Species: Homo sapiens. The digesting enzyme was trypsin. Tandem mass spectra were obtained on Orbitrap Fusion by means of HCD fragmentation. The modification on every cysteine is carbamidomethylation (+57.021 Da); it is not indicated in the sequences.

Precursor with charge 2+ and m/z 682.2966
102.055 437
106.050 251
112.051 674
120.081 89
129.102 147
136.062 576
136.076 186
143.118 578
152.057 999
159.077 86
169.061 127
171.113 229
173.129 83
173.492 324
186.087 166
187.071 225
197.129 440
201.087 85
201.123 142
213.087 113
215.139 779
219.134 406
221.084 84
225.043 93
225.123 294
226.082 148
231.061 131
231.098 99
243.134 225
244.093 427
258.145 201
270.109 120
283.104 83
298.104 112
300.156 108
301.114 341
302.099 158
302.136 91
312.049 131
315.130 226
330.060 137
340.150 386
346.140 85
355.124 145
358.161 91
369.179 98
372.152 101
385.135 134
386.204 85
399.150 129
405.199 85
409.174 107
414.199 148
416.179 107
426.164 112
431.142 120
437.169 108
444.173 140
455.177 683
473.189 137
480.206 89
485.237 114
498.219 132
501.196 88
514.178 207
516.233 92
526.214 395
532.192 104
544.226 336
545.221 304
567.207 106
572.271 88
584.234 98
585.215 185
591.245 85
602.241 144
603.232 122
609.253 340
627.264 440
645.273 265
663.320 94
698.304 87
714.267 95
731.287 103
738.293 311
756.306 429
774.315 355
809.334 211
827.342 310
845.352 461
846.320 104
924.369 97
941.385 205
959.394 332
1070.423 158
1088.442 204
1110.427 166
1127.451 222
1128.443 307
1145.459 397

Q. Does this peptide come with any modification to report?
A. No modifications to list.

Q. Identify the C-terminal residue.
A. The residue is serine (S).

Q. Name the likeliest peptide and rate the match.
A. ELDDATEANEGLS, probability 99%

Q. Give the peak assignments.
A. a1 (102.055); y1 (106.050); int(GL-CO) (143.118); int(DA-CO) (159.077); int(GL) (171.113); int(AN) (186.087); int(DA) (187.071); int(EA) (201.087); y2-H2O (201.123); int(TE-H2O) (213.087); a2 (215.139); y2 (219.134); b2-H2O (225.123); int(NE-H2O) (226.082); int(DD) (231.061); int(TE) (231.098); b2 (243.134); int(NE) (244.093); y3-H2O (258.145); int(NEG-H2O) (283.104); int(EGL) (300.156); int(NEG) (301.114); int(DDA) (302.099); int(ATE) (302.136); int(EAN) (315.130); b3-H2O (340.150); b3 (358.161); int(ANEG) (372.152); y4 (405.199); int(NEGL) (414.199); int(TEAN) (416.179); int(EANE) (444.173); b4-H2O (455.177); b4 (473.189); a5 (516.233); b5-H2O (526.214); b5 (544.226); y6-H2O (572.271); b6-H2O (627.264); b6 (645.273); b7-H2O (756.306); b7 (774.315); b8-H2O (827.342); b8 (845.352); b9-H2O (941.385); b9 (959.394); b10-H2O (1070.423); b10 (1088.442); b11-H2O (1127.451); b11-NH3 (1128.443); b11 (1145.459)